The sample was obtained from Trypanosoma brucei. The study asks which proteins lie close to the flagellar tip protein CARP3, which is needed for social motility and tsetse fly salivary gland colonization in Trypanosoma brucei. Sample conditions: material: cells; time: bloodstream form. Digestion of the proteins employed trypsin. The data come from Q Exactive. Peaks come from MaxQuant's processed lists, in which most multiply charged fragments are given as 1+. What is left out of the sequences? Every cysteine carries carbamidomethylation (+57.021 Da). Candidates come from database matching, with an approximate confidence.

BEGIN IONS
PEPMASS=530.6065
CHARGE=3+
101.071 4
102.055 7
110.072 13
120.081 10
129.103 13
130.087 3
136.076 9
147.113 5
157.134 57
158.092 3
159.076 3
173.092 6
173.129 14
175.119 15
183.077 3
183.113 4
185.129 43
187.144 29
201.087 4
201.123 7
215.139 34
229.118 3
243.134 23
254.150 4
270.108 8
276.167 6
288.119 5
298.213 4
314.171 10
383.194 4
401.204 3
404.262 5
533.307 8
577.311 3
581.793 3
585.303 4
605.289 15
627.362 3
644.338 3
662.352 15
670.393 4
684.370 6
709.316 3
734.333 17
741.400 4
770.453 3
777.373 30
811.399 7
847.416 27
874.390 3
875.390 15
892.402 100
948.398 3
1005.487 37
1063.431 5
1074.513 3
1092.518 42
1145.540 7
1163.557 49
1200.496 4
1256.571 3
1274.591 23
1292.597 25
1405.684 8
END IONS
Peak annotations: 175.12: y1 +R, 276.17: y2 +T, 404.26: y3 +K, 533.31: y4 +E, 662.35: y5 +E, 777.37: y6 +D, 892.40: y7 +N[Deamidated], 1005.49: y8 +L, 1092.52: y9 +S, 1163.56: y10 +A, 1292.60: y11 +E, 1405.68: y12 +I, 185.13: b2 +LA, 298.21: b3 +I, 158.09: y1-NH3, 644.34: y5-H2O, 874.39: y7-H2O, 1074.51: y9-H2O, 1145.54: y10-H2O, 1274.59: y11-H2O, 157.13: a2, 159.08: int. AS, 173.09: int. EA-CO, 173.13: int. SL-CO, 183.08: int. EA-H2O, 183.11: int. SL-H2O, 201.09: int. EA, 201.12: int. SL, 215.14: int. IE-CO, 229.12: int. LN[Deamidated], 243.13: int. IE, 270.11: int. EAS-H2O, 288.12: int. EAS, 314.17: int. AIE, 401.20: int. IEAS, 102.06: E immonium
Top candidate: LAIEASLN[Deamidated]DEEKTR
Confidence in the match: near certain
Molecular formula: C66H112N18O27
Precursor mass error: +2.0 ppm
Backbone bonds with an ion: 12 of 13
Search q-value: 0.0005
Protein: Cilia- and flagella-associated protein 36 (Tb10.70.1130, Q38B23)
Neutral mass: 1588.798 Da
Order not fixed by the main ion series: L1-A2